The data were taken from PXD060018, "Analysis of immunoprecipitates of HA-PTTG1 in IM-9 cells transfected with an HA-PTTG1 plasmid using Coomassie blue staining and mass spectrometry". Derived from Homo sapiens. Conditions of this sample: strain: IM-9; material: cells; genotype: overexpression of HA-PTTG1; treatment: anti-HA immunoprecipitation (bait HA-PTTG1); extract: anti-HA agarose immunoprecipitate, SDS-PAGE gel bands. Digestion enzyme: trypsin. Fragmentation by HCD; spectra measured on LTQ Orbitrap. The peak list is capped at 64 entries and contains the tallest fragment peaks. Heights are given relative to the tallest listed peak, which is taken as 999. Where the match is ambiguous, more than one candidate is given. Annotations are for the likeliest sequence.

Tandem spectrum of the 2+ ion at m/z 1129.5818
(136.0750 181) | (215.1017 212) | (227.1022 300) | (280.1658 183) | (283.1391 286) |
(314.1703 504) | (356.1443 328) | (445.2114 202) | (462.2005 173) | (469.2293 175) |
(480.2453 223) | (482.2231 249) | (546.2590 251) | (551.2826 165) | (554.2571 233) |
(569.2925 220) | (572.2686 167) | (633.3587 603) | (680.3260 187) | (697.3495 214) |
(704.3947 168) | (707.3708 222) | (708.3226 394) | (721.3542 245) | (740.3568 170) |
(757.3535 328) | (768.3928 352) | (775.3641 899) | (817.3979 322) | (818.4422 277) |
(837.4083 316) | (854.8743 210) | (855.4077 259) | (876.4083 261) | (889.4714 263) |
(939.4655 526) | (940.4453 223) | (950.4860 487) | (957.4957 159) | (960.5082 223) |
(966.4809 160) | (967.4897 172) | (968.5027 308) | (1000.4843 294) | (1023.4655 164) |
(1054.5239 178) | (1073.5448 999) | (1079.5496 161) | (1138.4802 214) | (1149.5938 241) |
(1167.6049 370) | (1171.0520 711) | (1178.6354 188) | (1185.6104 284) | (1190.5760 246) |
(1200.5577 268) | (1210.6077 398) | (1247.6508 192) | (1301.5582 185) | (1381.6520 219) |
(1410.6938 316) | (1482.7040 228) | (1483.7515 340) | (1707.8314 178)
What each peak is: y11 1073.5448, b2 +DV 215.1017, b3 +V 314.1703, b4 +M 445.2114, b5 +T 546.2590, b7 +QT 775.3641, b11 1185.6104, b7-H2O 757.3535, b9-H2O 967.4897, b10-H2O 1054.5239, b11-H2O 1167.6049, int. MTQT 462.2005, int. PVSLGD 569.2925
Proposed sequence: DVVMTQTPLSLPVSLGDQASIS (90%)
PTMs: none
Elemental formula: C97H164N24O35S
Precursor error: -0.9 ppm
Intensity explained: 26%